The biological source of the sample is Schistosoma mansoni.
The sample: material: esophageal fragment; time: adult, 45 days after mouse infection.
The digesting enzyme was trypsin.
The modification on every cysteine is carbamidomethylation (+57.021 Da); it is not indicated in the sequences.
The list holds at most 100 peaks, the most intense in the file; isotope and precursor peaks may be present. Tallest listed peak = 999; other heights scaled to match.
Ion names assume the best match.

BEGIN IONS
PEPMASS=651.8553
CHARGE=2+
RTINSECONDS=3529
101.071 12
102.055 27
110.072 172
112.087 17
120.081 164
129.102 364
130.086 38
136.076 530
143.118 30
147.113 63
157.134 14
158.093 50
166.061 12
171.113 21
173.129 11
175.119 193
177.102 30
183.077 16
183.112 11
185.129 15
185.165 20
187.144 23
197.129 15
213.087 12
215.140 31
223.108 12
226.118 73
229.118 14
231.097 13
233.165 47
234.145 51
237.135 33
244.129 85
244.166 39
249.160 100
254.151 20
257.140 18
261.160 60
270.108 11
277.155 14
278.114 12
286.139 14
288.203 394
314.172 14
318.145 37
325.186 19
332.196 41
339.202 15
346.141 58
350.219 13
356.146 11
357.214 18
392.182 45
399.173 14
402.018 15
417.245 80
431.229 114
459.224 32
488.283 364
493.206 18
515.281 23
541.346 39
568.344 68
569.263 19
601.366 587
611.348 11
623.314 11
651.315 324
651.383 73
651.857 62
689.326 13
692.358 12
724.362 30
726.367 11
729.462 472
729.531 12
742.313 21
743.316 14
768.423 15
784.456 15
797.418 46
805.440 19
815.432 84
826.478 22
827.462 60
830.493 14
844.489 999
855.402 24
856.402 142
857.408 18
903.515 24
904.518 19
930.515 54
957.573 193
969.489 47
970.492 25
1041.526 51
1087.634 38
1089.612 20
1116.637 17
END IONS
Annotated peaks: Imm-Q (101.071); Imm-E (102.055); Imm-R-NH3 (112.087); Imm-Y (136.076); internal LA-CO (157.134); y1-NH3 (158.093); y1 (175.119); b2 (183.077); internal LA (185.129); internal ID (229.118); internal DK (244.129); internal YI-CO (249.160); internal YI (277.155); y2 (288.203); internal LAE (314.172); a3 (318.145); b3 (346.141); internal IDK (357.214); internal YID (392.182); y3 (417.245); a4 (431.229); b4 (459.224); y4 (488.283); y5 (601.366); prec^2 (651.857); y6 (729.462); b7-H2O (797.418); b7 (815.432); y7-H2O (826.478); y7-NH3 (827.462); y7 (844.489); y8 (957.573)
Likeliest peptide: [Gln->pyro-Glu]-QAYIDKLAELR
Estimated confidence: 99%
Elemental formula: C59H95N15O18; Monoisotopic mass: 1301.6980 Da; Mass error: -1.5 ppm; Explained intensity: 63%; Bond coverage: 9 of 10; Source protein: Heat shock protein 70 (Hsp70)-4, putative (C4QFX9); Precursor neutral mass: 1301.696 Da